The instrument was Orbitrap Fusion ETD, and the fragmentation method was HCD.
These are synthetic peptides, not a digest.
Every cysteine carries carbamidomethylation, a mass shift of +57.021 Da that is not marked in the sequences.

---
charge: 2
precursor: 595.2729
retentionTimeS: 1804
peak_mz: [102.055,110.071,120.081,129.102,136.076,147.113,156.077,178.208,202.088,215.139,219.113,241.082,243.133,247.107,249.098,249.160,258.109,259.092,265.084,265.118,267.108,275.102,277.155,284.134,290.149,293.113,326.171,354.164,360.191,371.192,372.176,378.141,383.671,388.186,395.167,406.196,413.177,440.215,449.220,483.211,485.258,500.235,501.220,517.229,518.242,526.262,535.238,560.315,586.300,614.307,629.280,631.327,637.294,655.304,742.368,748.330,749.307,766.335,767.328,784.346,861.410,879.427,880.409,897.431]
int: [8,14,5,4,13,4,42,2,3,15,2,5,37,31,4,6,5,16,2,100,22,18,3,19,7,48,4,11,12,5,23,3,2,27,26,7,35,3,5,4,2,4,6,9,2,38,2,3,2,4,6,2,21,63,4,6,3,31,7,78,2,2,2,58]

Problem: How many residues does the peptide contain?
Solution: The peptide has 9 residues.

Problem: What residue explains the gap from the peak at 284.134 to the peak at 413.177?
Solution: The step is 129.043; glutamate (E) has residue mass 129.043 and matches it.

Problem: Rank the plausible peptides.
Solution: EYLEEIEQH
Confidence: 99%

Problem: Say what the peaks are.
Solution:
  102.055 a1
  110.071 Imm-H
  136.076 Imm-Y
  156.077 y1
  215.139 int(LE-CO)
  241.082 int(EE-H2O)
  243.133 int(LE)
  249.160 int(YL-CO)
  258.109 int(EQ)
  259.092 int(EE)
  265.118 a2
  267.108 y2-NH3
  275.102 b2-H2O
  277.155 int(YL)
  284.134 y2
  293.113 b2
  354.164 int(LEE-H2O)
  371.192 int(IEQ)
  372.176 int(LEE)
  383.671 y6-H2O^2+
  388.186 b3-H2O
  395.167 y3-H2O
  406.196 b3
  413.177 y3
  440.215 y7-H2O^2+
  449.220 y7^2+
  485.258 int(LEEI)
  500.235 int(EIEQ)
  501.220 int(EEIE)
  517.229 b4-H2O
  526.262 y4
  535.238 b4
  637.294 y5-H2O
  655.304 y5
  766.335 y6-H2O
  767.328 y6-H2O iso1
  784.346 y6
  879.427 y7-H2O
  880.409 y7-NH3
  897.431 y7

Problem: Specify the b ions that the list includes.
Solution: b2, b3 and b4.